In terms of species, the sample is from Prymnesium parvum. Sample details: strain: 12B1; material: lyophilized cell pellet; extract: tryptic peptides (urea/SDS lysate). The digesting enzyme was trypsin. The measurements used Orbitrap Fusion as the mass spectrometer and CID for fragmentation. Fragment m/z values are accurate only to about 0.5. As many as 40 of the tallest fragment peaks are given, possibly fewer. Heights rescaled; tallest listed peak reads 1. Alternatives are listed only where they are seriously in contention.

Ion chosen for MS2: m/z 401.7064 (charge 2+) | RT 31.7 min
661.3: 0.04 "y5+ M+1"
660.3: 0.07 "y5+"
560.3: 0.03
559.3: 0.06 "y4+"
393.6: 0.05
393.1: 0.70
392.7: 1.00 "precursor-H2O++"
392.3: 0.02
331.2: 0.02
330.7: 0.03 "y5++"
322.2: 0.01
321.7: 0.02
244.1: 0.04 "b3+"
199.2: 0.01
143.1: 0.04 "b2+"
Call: AATPEWK
Chance of being right: 0.90
Close rivals: n/a
PTMs: none
Elemental formula: C37H55N9O11
Calculated monoisotopic mass: 801.4021 Da
Mass error: -4.8 ppm
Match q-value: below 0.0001